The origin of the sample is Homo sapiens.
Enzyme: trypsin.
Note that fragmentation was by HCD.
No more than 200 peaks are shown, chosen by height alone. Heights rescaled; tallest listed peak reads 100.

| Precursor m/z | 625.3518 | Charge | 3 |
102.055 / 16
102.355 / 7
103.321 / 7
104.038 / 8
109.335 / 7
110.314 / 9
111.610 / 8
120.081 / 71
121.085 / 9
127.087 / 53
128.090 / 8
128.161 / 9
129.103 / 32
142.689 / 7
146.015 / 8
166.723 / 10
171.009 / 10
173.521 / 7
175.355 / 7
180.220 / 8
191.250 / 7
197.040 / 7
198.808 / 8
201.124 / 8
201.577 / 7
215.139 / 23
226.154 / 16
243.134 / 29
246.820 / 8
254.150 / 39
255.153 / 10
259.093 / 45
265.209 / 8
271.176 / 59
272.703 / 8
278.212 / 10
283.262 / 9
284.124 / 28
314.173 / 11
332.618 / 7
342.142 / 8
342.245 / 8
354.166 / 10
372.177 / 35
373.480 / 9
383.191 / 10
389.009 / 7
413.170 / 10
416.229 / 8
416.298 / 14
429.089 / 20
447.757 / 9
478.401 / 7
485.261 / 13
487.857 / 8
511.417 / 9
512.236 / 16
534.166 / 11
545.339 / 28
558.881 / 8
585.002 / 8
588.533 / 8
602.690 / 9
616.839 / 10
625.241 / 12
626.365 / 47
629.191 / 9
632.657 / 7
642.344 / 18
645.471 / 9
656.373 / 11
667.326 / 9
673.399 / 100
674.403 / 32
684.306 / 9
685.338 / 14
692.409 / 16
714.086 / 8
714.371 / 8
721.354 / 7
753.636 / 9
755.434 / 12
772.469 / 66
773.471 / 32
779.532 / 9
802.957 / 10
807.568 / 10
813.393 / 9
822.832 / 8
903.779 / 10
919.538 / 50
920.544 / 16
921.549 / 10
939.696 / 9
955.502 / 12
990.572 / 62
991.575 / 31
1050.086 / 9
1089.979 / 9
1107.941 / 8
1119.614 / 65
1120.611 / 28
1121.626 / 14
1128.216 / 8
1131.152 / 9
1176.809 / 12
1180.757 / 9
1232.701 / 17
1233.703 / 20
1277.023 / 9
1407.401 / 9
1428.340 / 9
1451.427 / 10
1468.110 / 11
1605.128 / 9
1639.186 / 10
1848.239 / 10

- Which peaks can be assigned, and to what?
  * 416.30 = y(3)
* 545.34 = y(4)
* 673.40 = y(5)
* 772.47 = y(6)
* 919.54 = y(7)
* 990.57 = y(8)
* 1119.61 = y(9)
* 1232.70 = y(10)
* 271.18 = b(2)
* 642.34 = b(5)
* 755.43 = b(6)
* 955.50 = b(8)
* 129.10 = y(1)-H2O
* 656.37 = y(5)-NH3
* 254.15 = b(2)-NH3
* 127.09 = b(2)-H2O 2+
* 383.19 = b(3)-NH3
* 512.24 = b(4)-NH3
* 215.14 = EI-CO internal
* 243.13 = EI internal
* 259.09 = EE internal
* 314.17 = IEA internal
* 354.17 = EEI-H2O internal
* 372.18 = EEI internal
* 485.26 = EEII internal
* 102.06 = Imm-E
* 120.08 = Imm-F
* 121.09 = Imm-F M+1
* 255.15 = b(2)-NH3 M+1
* 674.40 = y(5) M+1
* 773.47 = y(6) M+1
* 920.54 = y(7) M+1
* 921.55 = y(7) M+2
* 991.58 = y(8) M+1
* 1120.61 = y(9) M+1
* 1233.70 = y(10) M+1

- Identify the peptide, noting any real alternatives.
  [+43.0058]-VKEEIIEAFVQELRK
Probability: 99%

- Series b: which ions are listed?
  b2, b5, b6 and b8.